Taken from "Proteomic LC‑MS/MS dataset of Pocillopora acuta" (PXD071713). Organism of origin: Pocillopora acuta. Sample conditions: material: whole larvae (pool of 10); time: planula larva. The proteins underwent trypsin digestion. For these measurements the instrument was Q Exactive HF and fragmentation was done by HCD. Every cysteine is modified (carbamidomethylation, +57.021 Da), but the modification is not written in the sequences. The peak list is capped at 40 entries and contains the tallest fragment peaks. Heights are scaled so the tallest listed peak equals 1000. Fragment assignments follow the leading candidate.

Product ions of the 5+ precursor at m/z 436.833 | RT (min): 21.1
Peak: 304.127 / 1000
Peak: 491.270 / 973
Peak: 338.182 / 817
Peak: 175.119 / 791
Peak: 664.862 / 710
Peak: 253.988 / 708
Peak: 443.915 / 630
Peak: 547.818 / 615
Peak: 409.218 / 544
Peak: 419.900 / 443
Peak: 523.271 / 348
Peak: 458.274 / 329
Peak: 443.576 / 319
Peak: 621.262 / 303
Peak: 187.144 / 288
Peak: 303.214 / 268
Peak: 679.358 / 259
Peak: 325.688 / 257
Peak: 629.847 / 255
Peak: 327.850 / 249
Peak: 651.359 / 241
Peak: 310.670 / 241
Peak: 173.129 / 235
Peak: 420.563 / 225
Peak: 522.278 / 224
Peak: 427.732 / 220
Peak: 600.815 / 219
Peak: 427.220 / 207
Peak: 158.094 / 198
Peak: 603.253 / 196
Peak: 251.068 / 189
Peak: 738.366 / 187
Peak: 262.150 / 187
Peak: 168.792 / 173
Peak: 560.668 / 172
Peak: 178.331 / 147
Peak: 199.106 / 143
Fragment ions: 491.270 -> b8(2+); 338.182 -> y2; 175.119 -> y1; 664.862 -> b11(2+); 547.818 -> b9(2+); 409.218 -> y3; 419.900 -> b10(3+); 443.576 -> b11(3+); 621.262 -> y5-NH3; 679.358 -> internal-PPHIYA; 325.688 -> b5(2+); 327.850 -> b8(3+); 522.278 -> internal-RHEV; 158.094 -> y1-NH3
Sequence: KRHEVPPHIYAITDNAYR, 99%
PTMs: none
Calculated mass: 2179.1287 Da
Explained intensity: 50%
Cleavages seen: 8 of 17
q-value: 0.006
Observed mass: 2179.129 Da